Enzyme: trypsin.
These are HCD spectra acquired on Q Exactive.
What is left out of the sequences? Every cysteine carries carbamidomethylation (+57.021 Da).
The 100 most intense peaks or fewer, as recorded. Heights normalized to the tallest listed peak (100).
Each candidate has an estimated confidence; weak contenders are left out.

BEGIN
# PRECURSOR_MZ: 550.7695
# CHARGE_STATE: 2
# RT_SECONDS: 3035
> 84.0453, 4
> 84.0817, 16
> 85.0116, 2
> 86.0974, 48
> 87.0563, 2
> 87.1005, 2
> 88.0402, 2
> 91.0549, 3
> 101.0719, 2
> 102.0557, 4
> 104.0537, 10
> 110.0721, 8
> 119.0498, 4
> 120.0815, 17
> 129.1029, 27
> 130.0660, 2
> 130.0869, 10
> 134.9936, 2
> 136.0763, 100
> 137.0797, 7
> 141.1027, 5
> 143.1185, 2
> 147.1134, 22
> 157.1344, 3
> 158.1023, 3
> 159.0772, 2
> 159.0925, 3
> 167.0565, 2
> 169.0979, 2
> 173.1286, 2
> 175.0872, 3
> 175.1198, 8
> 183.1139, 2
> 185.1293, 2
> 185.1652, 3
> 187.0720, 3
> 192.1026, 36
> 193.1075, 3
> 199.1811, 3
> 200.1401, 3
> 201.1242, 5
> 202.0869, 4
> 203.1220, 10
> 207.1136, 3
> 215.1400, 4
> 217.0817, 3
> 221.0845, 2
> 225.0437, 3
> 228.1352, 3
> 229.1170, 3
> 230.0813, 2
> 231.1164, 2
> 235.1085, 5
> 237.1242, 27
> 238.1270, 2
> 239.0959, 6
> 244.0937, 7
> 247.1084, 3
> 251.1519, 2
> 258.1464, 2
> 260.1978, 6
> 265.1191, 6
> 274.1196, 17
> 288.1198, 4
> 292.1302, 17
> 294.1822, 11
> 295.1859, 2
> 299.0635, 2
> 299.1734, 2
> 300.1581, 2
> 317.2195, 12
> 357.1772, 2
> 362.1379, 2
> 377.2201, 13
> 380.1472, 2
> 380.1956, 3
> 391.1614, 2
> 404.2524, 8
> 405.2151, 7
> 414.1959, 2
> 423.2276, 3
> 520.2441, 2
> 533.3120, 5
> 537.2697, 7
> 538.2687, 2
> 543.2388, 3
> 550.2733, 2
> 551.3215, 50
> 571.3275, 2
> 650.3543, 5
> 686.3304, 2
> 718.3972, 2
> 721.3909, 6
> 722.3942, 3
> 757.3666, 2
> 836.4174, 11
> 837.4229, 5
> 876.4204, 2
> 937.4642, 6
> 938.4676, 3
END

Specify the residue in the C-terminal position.
Lysine [K].

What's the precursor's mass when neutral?
Result 1099.524 Da; calc: (m/z − 1.00728) × 2.

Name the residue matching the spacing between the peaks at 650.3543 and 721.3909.
They sit 71.0366 apart, and that matches alanine (A) (residue mass 71.0371).

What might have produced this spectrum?
YTDALNEFK
Estimated probability: 0.99
Other contenders: nothing close

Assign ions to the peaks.
y(1) 147.11
y(2) 294.18
y(3) 423.23
y(4) 537.27
y(5) 650.35
y(6) 721.39
y(7) 836.42
y(8) 937.46
b(2) 265.12
b(3) 380.15
y(1)-H2O 129.10
y(1)-NH3 130.09
y(3)-H2O 405.22
y(4)-NH3 520.24
b(2)-H2O 247.11
b(3)-H2O 362.14
a(2) 237.12
AL-CO internal 157.13
DA-CO internal 159.08
AL internal 185.13
DA internal 187.07
LN-CO internal 200.14
TD internal 217.08
LN internal 228.14
NE internal 244.09
TDA internal 288.12
ALN internal 299.17
DAL internal 300.16
LNE internal 357.18
NEF internal 391.16
imm. E-H2O 84.05
imm. K-NH3 84.08
imm. L/I 86.10
imm. N 87.06
imm. D 88.04
imm. E 102.06
imm. F 120.08
imm. Y 136.08
imm. L/I 13C 87.10
imm. Y 13C 137.08
a(2) 13C 238.13
y(2) 13C 295.19
y(4) 13C 538.27
y(6) 13C 722.39
y(7) 13C 837.42
y(8) 13C 938.47

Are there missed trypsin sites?
It has none.

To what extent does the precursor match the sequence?
Referenced to the computed m/z of 550.7666, the error is +5.3 ppm.

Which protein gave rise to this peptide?
Sulfatase-modifying factor enzyme-like domain-containing protein (KsCSTR_17090, Q1Q231, Kuenenia stuttgartiensis), residues 147 to 155; it is shared, with other genes numbering 1.

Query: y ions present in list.
y1, y2, y3, y4, y5, y6, y7 and y8.